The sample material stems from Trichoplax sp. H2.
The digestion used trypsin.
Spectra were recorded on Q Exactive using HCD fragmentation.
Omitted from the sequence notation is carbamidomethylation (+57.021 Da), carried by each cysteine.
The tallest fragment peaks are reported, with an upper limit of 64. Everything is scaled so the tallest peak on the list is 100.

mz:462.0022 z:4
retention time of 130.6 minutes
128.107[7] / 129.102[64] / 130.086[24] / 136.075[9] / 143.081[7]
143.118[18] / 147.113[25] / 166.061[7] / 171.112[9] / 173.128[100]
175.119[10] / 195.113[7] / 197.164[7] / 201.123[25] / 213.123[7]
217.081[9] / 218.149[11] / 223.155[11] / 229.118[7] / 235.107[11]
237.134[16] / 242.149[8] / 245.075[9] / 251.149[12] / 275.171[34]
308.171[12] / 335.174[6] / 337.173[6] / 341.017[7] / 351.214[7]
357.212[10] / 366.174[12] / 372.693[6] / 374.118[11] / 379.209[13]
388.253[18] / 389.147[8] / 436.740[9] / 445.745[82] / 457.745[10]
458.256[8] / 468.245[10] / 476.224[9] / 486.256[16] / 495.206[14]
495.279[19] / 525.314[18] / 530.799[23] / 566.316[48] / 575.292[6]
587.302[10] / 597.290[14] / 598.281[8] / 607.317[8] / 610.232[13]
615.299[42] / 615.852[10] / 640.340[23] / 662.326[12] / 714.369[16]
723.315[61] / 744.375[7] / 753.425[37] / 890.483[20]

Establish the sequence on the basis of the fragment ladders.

For precursor m/z 462.0022 and charge 4+: neutral mass 1843.980 Da.

The y-ion series, read from the C-terminus, with a start of 19.018 (water plus a proton):
y1 147.113: +128.095 = K
y2 218.149: +71.036 = A
y3 275.171: +57.022 = G
y4 388.253: +113.082 = L/I
y5 525.314: +137.061 = H
y6 640.340: +115.026 = D
y7 753.425: +113.085 = L/I
y8 890.483: +137.058 = H
End of the y ladder to MH+: 954.50 = an unassigned stretch

Series: b; read from: N-terminus; start: a proton (1.007):
b(n) 357.212: +356.205 = an unassigned stretch
b(n) 486.256: +129.044 = E
b(n) 615.299: +129.043 = E
b(n) 714.369: +99.070 = V

Between the cleavages of b 714.369 and y 890.483, by the precursor mass: 241.14 = a gap that may be L/I + Q (this step gives no order)

Together the steps give <gap 356.205>EEV<gap 241.14>HLDHLGAK, with each open stretch written as its mass. Each L may be isoleucine.

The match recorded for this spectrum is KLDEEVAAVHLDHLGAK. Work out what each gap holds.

KLD accounts for the 356.205 gap (calc. 356.206).
AAV accounts for the 241.14 gap (calc. 241.143).
Its calculated mass is 1843.979 Da, and the precursor gives 1843.980.

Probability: 0.99
Peaks accounted for: y1 at 147.113, y2 at 218.149, y3 at 275.171, y4 at 388.253, y5 at 525.314, y6 at 640.340, y7 at 753.425, y8 at 890.483, y8²⁺ at 445.745, y9²⁺ at 495.279, y10²⁺ at 530.799, y11²⁺ at 566.316, y12²⁺ at 615.852, b3 at 357.212, b4 at 486.256, b5 at 615.299, b6 at 714.369, y1-H2O at 129.102, y1-NH3 at 130.086, y2-NH3 at 201.123, y8-H2O²⁺ at 436.740, b4-H2O at 468.245, b5-H2O at 597.290, a5 at 587.302, prec-NH3⁴⁺ at 457.745, int(AA) at 143.081, int(VA-CO) at 143.118, int(VA) at 171.112, int(DE-CO) at 217.081, int(HL-CO) at 223.155, int(LD) at 229.118, int(VH) at 237.134, int(VAA) at 242.149, int(DE) at 245.075, int(HL) at 251.149, int(AVH) at 308.171, int(HLD) at 366.174, int(DEE) at 374.118, int(AAVH) at 379.209
Another precursor seems to contribute: SILDCMGK (2+), giving y3 at 335.174, y4 at 495.206, y5 at 610.232, y6 at 723.315